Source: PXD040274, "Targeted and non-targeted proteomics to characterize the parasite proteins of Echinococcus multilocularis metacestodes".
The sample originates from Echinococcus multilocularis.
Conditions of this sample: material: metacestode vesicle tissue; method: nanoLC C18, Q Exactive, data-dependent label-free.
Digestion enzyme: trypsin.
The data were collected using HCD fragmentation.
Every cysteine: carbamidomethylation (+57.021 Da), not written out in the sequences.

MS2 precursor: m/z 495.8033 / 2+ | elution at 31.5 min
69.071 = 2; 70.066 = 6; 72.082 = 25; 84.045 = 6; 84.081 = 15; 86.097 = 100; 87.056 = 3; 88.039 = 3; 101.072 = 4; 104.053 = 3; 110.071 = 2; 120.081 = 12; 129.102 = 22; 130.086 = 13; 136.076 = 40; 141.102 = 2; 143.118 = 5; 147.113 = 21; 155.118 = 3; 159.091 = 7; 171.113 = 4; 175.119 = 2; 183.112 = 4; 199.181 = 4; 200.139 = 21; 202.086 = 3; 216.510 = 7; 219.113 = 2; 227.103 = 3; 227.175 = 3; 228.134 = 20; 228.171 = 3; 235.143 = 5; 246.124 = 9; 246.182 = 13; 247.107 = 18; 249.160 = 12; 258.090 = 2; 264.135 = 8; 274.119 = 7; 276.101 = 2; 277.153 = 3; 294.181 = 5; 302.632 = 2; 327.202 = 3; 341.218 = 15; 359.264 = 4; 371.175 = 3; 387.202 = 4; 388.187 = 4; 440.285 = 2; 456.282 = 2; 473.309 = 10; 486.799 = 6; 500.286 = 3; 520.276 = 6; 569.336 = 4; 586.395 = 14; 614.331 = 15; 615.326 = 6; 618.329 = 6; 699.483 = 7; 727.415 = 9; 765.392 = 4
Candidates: {"QYILNIVK": 0.99}
Molecular formula: C47H79N11O12; Monoisotopic mass: 989.5910 Da; Mass error: +1.1 ppm; Bond coverage: 6 of 7; Source protein: T-complex protein 1 subunit delta (EmuJ_000909400, A0A068YGI4); Species: Echinococcus multilocularis; Precursor neutral mass: 989.592 Da; Order not fixed by the main ion series: Q1-Y2
Explained peaks: V immonium at 72.082, Q-NH3 immonium at 84.045, K-NH3 immonium at 84.081, L/I immonium at 86.097, N immonium at 87.056, a1 at 101.072, y1-H2O at 129.102, y1-NH3 at 130.086, Y immonium at 136.076, y1 at 147.113, int(IL-CO) at 199.181, int(LN-CO) at 200.139, int(IL) at 227.175, int(LN) at 228.134, y2-H2O at 228.171, y2 at 246.182, int(YI-CO) at 249.160, a2 at 264.135, b2-H2O at 274.119, int(YI) at 277.153, int(NIV) at 327.202, int(ILN) at 341.218, y3 at 359.264, b3-H2O at 387.202, b3-NH3 at 388.187, int(LNIV) at 440.285, y4-NH3 at 456.282, y4 at 473.309, prec-H2O++ at 486.799, b4-H2O at 500.286, y5 at 586.395, b5-H2O at 614.331, y6 at 699.483, b6-H2O at 727.415